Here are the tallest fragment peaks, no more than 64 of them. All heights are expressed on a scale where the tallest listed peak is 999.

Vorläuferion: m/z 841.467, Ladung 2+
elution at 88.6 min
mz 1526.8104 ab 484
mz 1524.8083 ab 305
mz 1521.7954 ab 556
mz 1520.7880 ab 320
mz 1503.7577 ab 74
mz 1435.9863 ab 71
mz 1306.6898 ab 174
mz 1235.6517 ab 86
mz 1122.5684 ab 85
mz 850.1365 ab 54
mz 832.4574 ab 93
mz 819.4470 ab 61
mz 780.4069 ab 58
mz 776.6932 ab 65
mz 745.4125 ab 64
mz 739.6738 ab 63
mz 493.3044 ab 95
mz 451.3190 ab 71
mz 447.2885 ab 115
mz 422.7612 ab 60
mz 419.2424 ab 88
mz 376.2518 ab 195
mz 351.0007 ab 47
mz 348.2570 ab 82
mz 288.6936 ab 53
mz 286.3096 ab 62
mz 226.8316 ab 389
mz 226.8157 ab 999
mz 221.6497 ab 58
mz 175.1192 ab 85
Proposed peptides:
#1 [TMTpro]-AALGTATLMELMR (good)
Mods: a TMTpro tag on the N-terminus | Calculated mass: 1680.9227 Da | Share of listed intensity explained: 20% | Bond coverage: 5 of 12 | Protein: CDP-D-glucose-4,6-dehydratase (rfbG, Q6MMG6) | Position in protein: 105-117 | Protein's organism: Bdellovibrio bacteriovorus | Stretches of unproven order: G4-E10, L11-M12
Assigned peaks: 376.25 = b1 | 1306.69 = y12 | 447.29 = b2 | 832.46 = prec-H2O(2+) | 419.24 = y3 | 1235.65 = y11 | 1122.57 = y10 | 175.12 = y1 | 348.26 = a1

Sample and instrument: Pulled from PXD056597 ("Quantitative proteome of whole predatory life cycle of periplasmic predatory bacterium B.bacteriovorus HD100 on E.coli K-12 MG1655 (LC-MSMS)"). Species of origin: Bdellovibrio bacteriovorus HD100. Experimental condition: strain: HD100 and K-12 MG1655; material: cell pellet; genotype: wild type; medium: Ca/HEPES buffer. The proteins had been digested by trypsin. Tandem mass spectra were obtained on Orbitrap Fusion Lumos.